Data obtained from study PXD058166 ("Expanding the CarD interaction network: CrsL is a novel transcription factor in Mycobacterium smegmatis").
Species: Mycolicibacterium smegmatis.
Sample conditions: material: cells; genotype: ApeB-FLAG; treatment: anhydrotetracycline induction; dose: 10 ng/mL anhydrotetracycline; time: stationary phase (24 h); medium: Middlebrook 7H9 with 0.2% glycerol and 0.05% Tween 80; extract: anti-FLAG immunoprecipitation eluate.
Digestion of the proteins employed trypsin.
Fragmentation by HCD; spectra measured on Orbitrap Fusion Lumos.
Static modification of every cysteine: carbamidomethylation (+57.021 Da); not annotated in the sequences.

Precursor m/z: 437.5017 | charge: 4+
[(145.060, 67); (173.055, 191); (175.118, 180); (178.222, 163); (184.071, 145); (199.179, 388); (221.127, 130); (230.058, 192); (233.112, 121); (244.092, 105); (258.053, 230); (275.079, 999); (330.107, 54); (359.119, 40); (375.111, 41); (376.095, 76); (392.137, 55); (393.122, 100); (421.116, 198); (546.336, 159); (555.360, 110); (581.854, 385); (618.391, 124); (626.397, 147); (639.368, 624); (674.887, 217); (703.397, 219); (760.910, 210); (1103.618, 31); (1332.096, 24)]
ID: LIDGADAGRFLTTIKR (near certain)
Theoretical neutral mass: 1745.9788 Da | Precursor error: -0.6 ppm | Intensity explained: 51% | Protein match: Dihydrolipoamide acetyltransferase component of pyruvate dehydrogenase complex (sucB, I7GD73) | Location: 557-572 | Protein's organism: Mycolicibacterium smegmatis | Observed mass: 1745.978 Da | Order not shown by the fragments: G8-L11, T12-K15
Peaks accounted for:
175.12  y1
618.39  y5
546.34  y9²⁺
581.85  y10²⁺
639.37  y11²⁺
674.89  y12²⁺
703.40  y13²⁺
760.91  y14²⁺
199.18  a2
145.06  int DG-CO
173.06  int DG
244.09  int DGA
359.12  int DGAD